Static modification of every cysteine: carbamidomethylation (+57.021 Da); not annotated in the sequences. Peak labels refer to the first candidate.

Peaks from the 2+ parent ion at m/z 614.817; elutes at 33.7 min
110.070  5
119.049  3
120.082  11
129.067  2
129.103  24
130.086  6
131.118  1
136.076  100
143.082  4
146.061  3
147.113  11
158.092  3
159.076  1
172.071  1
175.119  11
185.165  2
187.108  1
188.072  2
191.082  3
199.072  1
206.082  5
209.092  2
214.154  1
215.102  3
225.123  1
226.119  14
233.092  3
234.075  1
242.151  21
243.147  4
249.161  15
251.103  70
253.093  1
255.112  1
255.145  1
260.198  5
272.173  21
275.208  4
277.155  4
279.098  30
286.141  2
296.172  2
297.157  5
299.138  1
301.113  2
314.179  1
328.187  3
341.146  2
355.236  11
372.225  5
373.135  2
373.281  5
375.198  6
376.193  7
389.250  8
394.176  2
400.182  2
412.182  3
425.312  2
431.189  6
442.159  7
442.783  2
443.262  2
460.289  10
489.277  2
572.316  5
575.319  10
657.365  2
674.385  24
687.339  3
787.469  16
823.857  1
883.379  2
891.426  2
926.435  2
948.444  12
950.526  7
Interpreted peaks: y1-H2O = 129.10, y1-NH3 = 130.09, immonium Y = 136.08, y1 = 147.11, int(VD-CO) = 187.11, int(VD) = 215.10, int(NK) = 243.15, int(YI-CO) = 249.16, a2 = 251.10, y2 = 275.21, int(YI) = 277.16, b2 = 279.10, int(VDA) = 286.14, int(DAN) = 301.11, int(IVD) = 328.19, y3-NH3 = 372.23, y3 = 389.25, int(VDAN) = 400.18, b3 = 442.16, y4-NH3 = 443.26, y4 = 460.29, y5 = 575.32, y6-NH3 = 657.37, y6 = 674.39, y7 = 787.47, y8 = 950.53
Likeliest peptide: DYYIVDANKK (confidence 99%)
Chemical formula: C56H85N13O18 | Explained intensity: 63% | Bonds covered: 8 of 9 | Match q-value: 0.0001 | Precursor neutral mass: 1227.619 Da | Stretches of unproven order: D1-Y2

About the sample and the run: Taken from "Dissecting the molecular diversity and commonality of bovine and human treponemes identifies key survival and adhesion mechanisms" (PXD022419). Conditions of this sample: organism: Treponema sp. T19; material: cell pellet. The protease used was trypsin. Note that the instrument was Q Exactive.